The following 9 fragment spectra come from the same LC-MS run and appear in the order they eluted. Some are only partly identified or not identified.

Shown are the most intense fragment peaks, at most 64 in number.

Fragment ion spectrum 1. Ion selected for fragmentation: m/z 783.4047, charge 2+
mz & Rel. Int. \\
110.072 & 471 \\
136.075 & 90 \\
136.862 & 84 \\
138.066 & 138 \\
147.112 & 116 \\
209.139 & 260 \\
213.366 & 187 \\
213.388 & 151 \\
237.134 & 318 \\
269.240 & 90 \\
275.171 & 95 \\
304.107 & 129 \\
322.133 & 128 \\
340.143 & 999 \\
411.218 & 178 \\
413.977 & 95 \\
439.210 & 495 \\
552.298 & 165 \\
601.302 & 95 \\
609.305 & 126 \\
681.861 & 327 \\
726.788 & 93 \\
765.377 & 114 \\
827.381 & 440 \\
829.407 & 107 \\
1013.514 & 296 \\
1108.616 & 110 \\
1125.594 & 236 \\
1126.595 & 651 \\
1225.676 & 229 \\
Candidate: AMHVIGKPEYYQK picked at isotope +2
Probability: 0.99
Protein match: Kynurenine 3-monooxygenase (kmo, A0ABU7IX67)
Neutral mass: 1564.795 Da (M+2 peak)
Stretches of unproven order: A1-H3, G6-K7, P8-E9
Annotated peaks: [(147.11, "y1"), (275.17, "y2"), (601.30, "y4"), (827.38, "y6"), (1125.59, "y9"), (340.14, "b3"), (439.21, "b4"), (552.30, "b5"), (322.13, "b3-H2O"), (411.22, "a4"), (209.14, "int HV-CO"), (237.13, "int HV"), (110.07, "Imm-H"), (136.08, "Imm-Y"), (1126.60, "y9 13C")]

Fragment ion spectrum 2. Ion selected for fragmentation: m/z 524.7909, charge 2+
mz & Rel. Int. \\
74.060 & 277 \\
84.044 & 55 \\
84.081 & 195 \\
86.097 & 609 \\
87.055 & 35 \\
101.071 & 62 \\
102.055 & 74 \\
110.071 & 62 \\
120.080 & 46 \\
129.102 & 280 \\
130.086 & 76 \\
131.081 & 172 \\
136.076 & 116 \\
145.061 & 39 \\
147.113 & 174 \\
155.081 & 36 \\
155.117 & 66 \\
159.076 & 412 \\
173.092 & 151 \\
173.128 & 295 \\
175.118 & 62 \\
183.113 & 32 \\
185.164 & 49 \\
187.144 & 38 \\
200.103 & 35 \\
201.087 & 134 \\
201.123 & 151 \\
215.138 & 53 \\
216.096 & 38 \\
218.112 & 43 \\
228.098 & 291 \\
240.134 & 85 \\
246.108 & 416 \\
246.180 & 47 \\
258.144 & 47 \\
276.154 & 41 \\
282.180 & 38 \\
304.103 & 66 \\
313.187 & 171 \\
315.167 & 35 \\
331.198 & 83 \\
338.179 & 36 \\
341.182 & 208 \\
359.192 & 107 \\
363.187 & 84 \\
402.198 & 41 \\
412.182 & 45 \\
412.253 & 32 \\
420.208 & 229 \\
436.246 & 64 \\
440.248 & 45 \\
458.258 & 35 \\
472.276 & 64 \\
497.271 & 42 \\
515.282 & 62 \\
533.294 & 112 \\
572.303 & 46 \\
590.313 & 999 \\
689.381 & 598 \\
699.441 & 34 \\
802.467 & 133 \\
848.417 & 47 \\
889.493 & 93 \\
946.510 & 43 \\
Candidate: TGSLVGLGSEK picked at isotope +1
Probability: 0.99
Neutral mass: 1047.567 Da (M+1 peak)
Stretches of unproven order: T1-G2
Annotated peaks: [(147.11, "y1"), (276.15, "y2"), (363.19, "y3"), (420.21, "y4"), (533.29, "y5"), (590.31, "y6"), (689.38, "y7"), (802.47, "y8"), (889.49, "y9"), (159.08, "b2"), (246.11, "b3"), (359.19, "b4"), (458.26, "b5"), (515.28, "b6"), (129.10, "y1-H2O"), (130.09, "y1-NH3"), (258.14, "y2-H2O"), (402.20, "y4-H2O"), (572.30, "y6-H2O"), (436.25, "y9-H2O²⁺"), (228.10, "b3-H2O"), (341.18, "b4-H2O"), (440.25, "b5-H2O"), (497.27, "b6-H2O"), (74.06, "a1"), (131.08, "a2"), (218.11, "a3"), (331.20, "a4"), (145.06, "int GS"), (173.13, "int SL-CO"), (183.11, "int SL-H2O"), (201.12, "int SL"), (315.17, "int GLGS"), (84.04, "Imm-E-H2O"), (84.08, "Imm-K-NH3"), (86.10, "Imm-L/I"), (102.06, "Imm-E")]

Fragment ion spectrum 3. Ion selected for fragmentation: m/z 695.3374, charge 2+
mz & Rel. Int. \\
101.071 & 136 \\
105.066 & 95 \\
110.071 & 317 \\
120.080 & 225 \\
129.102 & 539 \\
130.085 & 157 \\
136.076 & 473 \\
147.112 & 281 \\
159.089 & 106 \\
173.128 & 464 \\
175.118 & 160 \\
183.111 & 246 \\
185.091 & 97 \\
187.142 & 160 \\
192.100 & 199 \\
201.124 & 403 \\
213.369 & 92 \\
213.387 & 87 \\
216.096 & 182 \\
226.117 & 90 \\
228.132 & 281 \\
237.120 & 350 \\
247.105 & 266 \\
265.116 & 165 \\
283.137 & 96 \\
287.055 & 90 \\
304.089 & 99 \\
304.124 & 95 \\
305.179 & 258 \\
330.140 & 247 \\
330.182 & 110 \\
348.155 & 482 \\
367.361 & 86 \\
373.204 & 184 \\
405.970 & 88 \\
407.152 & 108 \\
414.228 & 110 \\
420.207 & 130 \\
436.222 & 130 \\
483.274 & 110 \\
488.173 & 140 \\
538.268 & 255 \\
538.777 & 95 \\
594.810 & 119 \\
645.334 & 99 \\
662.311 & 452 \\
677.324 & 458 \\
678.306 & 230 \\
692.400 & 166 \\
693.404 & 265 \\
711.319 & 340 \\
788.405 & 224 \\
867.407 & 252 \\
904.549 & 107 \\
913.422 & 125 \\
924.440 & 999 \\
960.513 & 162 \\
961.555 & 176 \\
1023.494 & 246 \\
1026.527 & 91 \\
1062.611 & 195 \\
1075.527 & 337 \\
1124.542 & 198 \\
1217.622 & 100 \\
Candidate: YTTVGGVSGFDGTK picked at isotope +1
Probability: 0.99
Neutral mass: 1388.660 Da (M+1 peak)
Stretches of unproven order: Y1-T2, G6-V7, S8-F10, G12-T13
Annotated peaks: [(147.11, "y1"), (305.18, "y3"), (420.21, "y4"), (711.32, "y7"), (867.41, "y9"), (924.44, "y10"), (1023.49, "y11"), (1124.54, "y12"), (265.12, "b2"), (129.10, "y1-H2O"), (130.09, "y1-NH3"), (247.11, "b2-H2O"), (348.16, "b3-H2O"), (237.12, "a2"), (407.15, "int SGFD"), (120.08, "Imm-F"), (136.08, "Imm-Y")]

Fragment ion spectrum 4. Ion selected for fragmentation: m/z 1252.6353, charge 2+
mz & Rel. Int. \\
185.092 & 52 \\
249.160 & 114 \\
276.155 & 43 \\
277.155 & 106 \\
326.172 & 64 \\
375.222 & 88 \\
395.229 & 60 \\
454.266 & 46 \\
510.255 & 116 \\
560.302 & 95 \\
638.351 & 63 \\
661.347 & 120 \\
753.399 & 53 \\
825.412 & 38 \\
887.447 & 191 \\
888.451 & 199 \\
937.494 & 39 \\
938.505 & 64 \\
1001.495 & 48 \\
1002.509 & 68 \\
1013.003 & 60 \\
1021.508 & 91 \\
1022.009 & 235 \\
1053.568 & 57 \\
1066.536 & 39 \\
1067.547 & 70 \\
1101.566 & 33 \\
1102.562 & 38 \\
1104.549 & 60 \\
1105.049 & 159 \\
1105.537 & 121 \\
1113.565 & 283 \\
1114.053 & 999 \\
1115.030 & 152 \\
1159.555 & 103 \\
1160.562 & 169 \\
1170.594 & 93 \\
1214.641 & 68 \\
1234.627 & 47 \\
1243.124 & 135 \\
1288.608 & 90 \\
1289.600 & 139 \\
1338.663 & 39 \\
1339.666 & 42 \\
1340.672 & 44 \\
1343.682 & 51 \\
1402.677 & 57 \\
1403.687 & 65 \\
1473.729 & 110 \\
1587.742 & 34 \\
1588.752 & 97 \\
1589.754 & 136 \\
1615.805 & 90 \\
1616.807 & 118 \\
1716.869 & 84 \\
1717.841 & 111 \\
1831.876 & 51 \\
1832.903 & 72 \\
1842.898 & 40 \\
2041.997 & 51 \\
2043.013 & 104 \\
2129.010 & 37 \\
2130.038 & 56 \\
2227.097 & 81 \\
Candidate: YLPSPIDKDAIEGTN[Deamidated]PETGQVEK picked at isotope +2
Probability: 0.90
Neutral mass: 2503.256 Da (M+2 peak)
Stretches of unproven order: Y1-L2, P5-I6, G13-N15, P16-E17, G19-Q20, E22-K23
Annotated peaks: [(276.16, "y2"), (375.22, "y3"), (560.30, "y5"), (661.35, "y6"), (887.45, "y8"), (1160.56, "y11"), (1289.60, "y12"), (1402.68, "y13"), (1473.73, "y14"), (1588.75, "y15"), (1716.87, "y16"), (1831.88, "y17"), (2042.00, "y19"), (1021.51, "y19²⁺"), (2129.01, "y20"), (1113.57, "y21²⁺"), (277.16, "b2"), (1615.81, "b15"), (2227.10, "b21"), (1114.05, "b21²⁺"), (1013.00, "y19-NH3²⁺"), (1104.55, "y21-H2O²⁺"), (1105.05, "b21-H2O²⁺"), (1105.54, "b21-NH3²⁺"), (249.16, "a2"), (1243.12, "precursor-NH3²⁺"), (185.09, "int PS"), (326.17, "int PID"), (395.23, "int LPSP"), (454.27, "int PIDK"), (638.35, "int PSPIDK"), (888.45, "y8 13C"), (1022.01, "y19²⁺ 13C"), (1403.69, "y13 13C"), (1589.75, "y15 13C"), (1616.81, "b15 13C"), (2043.01, "y19 13C")]

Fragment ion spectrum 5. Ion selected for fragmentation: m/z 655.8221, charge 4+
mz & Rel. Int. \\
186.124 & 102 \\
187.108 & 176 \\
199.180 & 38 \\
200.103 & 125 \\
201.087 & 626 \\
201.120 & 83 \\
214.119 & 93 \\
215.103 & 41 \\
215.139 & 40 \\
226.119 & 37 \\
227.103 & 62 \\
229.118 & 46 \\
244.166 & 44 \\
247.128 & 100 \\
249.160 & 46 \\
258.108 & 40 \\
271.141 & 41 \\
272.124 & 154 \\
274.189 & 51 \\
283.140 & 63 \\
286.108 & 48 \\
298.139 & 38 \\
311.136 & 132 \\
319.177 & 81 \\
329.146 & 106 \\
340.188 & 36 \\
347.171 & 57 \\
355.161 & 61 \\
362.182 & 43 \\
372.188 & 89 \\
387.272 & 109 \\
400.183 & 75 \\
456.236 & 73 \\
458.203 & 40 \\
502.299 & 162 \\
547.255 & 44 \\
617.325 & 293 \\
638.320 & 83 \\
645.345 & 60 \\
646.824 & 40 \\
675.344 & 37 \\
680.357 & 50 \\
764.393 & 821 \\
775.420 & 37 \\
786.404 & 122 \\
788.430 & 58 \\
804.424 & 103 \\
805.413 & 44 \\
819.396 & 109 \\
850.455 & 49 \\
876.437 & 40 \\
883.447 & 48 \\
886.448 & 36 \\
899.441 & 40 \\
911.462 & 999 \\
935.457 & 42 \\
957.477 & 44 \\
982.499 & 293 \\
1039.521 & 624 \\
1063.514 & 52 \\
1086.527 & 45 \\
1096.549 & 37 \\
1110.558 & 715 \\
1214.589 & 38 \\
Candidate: not identified
Neutral mass: 2619.259 Da

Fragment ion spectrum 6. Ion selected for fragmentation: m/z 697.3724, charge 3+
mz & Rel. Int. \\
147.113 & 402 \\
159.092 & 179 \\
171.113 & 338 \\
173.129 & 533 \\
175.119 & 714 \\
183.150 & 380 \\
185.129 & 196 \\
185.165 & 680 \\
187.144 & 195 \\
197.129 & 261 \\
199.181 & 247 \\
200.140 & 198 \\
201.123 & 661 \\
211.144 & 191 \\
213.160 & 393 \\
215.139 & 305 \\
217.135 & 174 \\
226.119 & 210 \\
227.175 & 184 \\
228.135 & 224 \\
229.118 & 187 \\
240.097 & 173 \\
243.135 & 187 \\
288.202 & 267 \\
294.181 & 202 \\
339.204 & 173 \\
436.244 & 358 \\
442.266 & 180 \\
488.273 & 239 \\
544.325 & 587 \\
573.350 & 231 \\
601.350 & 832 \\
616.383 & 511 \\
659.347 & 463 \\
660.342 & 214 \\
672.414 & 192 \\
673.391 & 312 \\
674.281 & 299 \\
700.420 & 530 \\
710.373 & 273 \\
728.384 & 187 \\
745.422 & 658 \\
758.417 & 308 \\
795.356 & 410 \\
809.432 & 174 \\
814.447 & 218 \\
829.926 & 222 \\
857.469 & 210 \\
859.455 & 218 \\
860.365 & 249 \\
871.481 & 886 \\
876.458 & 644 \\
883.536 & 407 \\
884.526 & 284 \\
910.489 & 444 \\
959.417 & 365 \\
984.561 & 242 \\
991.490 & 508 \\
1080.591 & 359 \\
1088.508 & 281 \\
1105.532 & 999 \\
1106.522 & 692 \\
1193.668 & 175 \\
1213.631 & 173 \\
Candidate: RFPSIVNGLNDMENTILR picked at isotope +1
Probability: 0.99
Neutral mass: 2089.095 Da (M+1 peak)
Stretches of unproven order: R1-I5, N14-I16
Annotated peaks: [(175.12, "y1"), (288.20, "y2"), (616.38, "y5"), (745.42, "y6"), (876.46, "y7"), (991.49, "y8"), (1105.53, "y9"), (601.35, "b5"), (700.42, "b6"), (814.45, "b7"), (871.48, "b8"), (436.24, "b8²⁺"), (984.56, "b9"), (1213.63, "b11"), (728.38, "y6-NH3"), (1088.51, "y9-NH3"), (1080.59, "b10-H2O"), (573.35, "a5"), (442.27, "int NTIL")]

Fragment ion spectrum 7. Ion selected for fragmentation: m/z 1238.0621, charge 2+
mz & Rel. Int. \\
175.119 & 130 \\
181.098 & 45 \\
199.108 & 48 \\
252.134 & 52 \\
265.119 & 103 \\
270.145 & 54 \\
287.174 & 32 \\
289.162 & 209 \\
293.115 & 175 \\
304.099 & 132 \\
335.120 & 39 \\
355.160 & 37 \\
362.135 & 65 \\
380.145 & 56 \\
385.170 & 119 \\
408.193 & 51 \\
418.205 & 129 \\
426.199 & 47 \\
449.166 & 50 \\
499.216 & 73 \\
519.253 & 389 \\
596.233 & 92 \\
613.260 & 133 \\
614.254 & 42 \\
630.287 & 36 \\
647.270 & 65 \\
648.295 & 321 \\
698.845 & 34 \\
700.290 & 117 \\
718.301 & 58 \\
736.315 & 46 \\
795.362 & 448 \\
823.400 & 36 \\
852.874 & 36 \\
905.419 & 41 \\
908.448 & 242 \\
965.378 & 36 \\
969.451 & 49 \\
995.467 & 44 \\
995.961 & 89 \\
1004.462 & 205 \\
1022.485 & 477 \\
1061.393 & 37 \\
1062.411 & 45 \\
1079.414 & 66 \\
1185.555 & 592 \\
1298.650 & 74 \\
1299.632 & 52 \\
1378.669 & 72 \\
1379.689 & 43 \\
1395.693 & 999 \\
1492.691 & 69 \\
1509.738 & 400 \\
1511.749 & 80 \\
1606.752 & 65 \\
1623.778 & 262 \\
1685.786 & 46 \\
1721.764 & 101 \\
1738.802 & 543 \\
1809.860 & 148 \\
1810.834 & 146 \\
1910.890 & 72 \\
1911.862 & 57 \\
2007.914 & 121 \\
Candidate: YESSPTAN[Deamidated]NNPIYNLFETENR picked at isotope +1
Probability: 0.90
Neutral mass: 2474.110 Da (M+1 peak)
Stretches of unproven order: Y1-E2, S4-P5
Annotated peaks: [(175.12, "y1"), (289.16, "y2"), (418.21, "y3"), (519.25, "y4"), (648.30, "y5"), (795.36, "y6"), (908.45, "y7"), (1022.49, "y8"), (1185.56, "y9"), (1298.65, "y10"), (1395.69, "y11"), (1509.74, "y12"), (1623.78, "y13"), (1738.80, "y14"), (1809.86, "y15"), (905.42, "y15²⁺"), (1910.89, "y16"), (293.12, "b2"), (380.15, "b3"), (736.32, "b7"), (965.38, "b9"), (630.29, "y5-H2O"), (1378.67, "y11-NH3"), (1606.75, "y13-NH3"), (1721.76, "y14-NH3"), (995.47, "y17-H2O²⁺"), (995.96, "y17-NH3²⁺"), (362.14, "b3-H2O"), (449.17, "b4-H2O"), (647.27, "b6-H2O"), (718.30, "b7-H2O"), (1062.41, "b10-NH3"), (265.12, "a2"), (181.10, "int PT-H2O"), (199.11, "int PT"), (252.13, "int PTA-H2O"), (270.15, "int PTA"), (385.17, "int PTAN[Deamidated]"), (499.22, "int PTAN[Deamidated]N"), (613.26, "int PTAN[Deamidated]NN")]

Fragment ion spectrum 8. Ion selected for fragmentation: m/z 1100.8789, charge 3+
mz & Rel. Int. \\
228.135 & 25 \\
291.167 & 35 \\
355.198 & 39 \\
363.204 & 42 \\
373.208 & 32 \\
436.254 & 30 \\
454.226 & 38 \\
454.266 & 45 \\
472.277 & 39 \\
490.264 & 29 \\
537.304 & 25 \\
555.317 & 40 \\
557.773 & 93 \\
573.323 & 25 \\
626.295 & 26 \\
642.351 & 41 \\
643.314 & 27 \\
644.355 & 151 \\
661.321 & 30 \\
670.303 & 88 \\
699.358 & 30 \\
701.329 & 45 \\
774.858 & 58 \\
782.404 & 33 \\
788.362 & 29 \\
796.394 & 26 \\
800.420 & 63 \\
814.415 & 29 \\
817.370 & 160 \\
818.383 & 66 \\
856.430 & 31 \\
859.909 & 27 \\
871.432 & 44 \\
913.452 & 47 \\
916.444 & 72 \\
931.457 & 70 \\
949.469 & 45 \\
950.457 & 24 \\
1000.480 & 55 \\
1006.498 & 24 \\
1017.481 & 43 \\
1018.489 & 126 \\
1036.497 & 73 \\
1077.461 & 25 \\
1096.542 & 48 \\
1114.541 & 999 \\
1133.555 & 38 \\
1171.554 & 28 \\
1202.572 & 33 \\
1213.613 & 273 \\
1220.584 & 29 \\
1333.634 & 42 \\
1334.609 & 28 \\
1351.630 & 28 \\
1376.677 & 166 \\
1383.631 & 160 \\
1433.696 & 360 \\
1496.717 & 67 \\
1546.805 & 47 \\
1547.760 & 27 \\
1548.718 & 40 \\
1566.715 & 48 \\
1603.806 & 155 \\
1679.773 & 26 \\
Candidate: TIGTVTSGTMSPSMGTGIGLGYVLTVFSEYGSK picked at isotope +2
Probability: 0.99
Neutral mass: 3299.615 Da (M+2 peak)
Stretches of unproven order: T1-T4, S7-M10, G15-G17, G19-L24, S28-E29, G31-K33
Annotated peaks: [(291.17, "y3"), (454.23, "y4"), (670.30, "y6"), (817.37, "y7"), (916.44, "y8"), (1017.48, "y9"), (373.21, "b4"), (472.28, "b5"), (573.32, "b6"), (949.47, "b10"), (1036.50, "b11"), (1133.56, "b12"), (1220.58, "b13"), (1351.63, "b14"), (1566.72, "b17"), (1679.77, "b18"), (1000.48, "y9-NH3"), (355.20, "b4-H2O"), (454.27, "b5-H2O"), (555.32, "b6-H2O"), (642.35, "b7-H2O"), (699.36, "b8-H2O"), (800.42, "b9-H2O"), (931.46, "b10-H2O"), (1018.49, "b11-H2O"), (1202.57, "b13-H2O"), (1333.63, "b14-H2O"), (1548.72, "b17-H2O"), (228.14, "int GIG")]

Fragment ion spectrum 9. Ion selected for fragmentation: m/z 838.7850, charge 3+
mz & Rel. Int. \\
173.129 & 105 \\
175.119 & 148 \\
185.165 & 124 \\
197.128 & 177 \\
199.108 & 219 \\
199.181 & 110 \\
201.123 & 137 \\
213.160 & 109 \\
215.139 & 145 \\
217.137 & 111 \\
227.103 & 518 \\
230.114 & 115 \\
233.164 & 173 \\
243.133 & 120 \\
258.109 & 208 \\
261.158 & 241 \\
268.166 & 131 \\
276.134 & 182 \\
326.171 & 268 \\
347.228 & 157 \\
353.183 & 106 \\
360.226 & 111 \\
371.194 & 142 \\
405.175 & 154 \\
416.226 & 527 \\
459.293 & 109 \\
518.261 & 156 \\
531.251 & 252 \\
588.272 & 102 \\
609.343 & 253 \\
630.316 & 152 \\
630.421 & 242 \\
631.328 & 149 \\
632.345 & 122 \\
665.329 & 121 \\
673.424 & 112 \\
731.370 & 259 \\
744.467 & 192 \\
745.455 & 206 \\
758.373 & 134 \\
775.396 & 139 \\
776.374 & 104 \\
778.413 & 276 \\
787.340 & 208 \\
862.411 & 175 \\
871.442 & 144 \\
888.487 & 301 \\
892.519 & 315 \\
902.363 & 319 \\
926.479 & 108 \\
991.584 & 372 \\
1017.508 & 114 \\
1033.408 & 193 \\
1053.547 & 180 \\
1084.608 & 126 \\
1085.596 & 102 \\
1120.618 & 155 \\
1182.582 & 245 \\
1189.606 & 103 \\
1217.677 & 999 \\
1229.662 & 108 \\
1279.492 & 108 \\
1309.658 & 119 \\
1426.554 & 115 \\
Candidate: FLEQLFFQEIPEVFDGLITVK picked at isotope +2
Probability: 0.98
Protein match: Transcription termination/antitermination protein NusA (nusA, A0A1H4MUA6)
Neutral mass: 2513.333 Da (M+2 peak)
Stretches of unproven order: F1-L2, E3-Q4, L5-F6, F7-Q8, G16-I18, T19-K21
Annotated peaks: [(347.23, "y3"), (630.42, "y6"), (745.46, "y7"), (892.52, "y8"), (991.58, "y9"), (1120.62, "y10"), (1217.68, "y11"), (609.34, "y11²⁺"), (261.16, "b2"), (518.26, "b4"), (778.41, "b6"), (1053.55, "b8"), (1182.58, "b9"), (233.16, "a2"), (326.17, "int PEV"), (353.18, "int LEQ-H2O"), (371.19, "int LEQ"), (405.18, "int FQE")]

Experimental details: Organism of origin: Maribacter sp. MAR_2009_72. Sample details: strain: MAR_2009_72 (DSM 29384); material: cells; medium: HaHa_100V with 0.3 g/L casamino acids; treatment: galactose; dose: 2 g/L; time: harvest at OD600 0.25. Proteins were digested with trypsin. Setup: Q Exactive HF, HCD.